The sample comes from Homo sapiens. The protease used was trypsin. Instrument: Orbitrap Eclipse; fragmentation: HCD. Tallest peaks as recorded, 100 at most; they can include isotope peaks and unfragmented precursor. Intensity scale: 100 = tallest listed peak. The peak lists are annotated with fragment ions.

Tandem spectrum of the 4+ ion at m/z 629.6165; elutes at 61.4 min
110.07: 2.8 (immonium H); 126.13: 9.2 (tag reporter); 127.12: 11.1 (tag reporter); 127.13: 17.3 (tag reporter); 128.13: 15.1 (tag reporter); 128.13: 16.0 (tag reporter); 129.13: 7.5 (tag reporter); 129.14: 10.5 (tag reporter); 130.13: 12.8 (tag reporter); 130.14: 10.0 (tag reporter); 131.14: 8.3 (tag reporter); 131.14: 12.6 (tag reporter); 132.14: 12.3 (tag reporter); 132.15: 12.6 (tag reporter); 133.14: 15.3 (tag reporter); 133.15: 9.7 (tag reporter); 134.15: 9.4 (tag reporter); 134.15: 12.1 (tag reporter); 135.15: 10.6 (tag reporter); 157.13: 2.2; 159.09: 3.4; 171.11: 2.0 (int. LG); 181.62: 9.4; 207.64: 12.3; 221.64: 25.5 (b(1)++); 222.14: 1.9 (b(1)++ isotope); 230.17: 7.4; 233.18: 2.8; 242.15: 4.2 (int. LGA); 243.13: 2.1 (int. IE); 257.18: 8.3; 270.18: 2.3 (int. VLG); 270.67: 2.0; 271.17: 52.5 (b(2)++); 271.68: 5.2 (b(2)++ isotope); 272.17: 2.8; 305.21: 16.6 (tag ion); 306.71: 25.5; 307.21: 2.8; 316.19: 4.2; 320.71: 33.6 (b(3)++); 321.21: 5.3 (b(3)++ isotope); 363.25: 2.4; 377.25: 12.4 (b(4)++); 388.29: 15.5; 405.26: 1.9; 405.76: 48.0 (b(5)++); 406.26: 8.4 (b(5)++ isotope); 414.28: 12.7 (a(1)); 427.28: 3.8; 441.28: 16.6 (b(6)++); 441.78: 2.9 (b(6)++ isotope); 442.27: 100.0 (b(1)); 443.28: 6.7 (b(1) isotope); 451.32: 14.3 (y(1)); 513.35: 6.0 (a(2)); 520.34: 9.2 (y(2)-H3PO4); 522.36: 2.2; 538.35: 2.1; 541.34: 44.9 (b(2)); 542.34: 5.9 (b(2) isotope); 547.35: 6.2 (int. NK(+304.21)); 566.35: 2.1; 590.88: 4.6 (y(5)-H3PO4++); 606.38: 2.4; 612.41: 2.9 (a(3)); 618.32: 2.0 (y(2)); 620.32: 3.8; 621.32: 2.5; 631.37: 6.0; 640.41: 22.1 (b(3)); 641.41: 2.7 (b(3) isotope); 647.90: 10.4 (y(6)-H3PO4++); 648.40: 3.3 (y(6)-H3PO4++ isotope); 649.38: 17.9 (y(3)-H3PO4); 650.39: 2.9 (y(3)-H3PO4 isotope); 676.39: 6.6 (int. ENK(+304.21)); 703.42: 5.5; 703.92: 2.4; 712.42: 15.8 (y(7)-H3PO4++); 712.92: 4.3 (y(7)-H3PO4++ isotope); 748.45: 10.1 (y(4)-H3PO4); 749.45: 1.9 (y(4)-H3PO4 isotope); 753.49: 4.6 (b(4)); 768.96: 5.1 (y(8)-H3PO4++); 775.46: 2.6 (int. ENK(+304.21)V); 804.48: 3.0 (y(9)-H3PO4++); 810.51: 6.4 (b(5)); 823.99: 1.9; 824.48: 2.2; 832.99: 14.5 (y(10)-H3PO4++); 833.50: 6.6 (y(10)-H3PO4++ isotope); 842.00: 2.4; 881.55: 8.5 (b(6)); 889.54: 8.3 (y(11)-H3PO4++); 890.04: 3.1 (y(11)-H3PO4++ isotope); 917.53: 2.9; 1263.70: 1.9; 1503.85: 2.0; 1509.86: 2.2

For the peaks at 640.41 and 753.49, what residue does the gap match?
Gap: 113.08 | Match: leucine or isoleucine (L/I) | Residue mass: 113.08

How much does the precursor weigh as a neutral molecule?
Neutral mass: 2514.437 Da; formula: (m/z − 1.00728) × 4.

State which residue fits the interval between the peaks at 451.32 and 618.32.
The distance between the peaks is 167.00, which fits the residue mass of serine (S) with phosphorylation, 167.00.

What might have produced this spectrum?
(+304.21)-HVVLGAIENK(+304.21)VES(+79.97)K(+304.21) [0.99]

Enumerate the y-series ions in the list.
y1 and y2.

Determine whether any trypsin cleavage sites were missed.
n = 1; after K10.

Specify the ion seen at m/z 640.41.
At m/z 640.41: b(3), corresponding to the first 3 residues (HVV), charge 1+.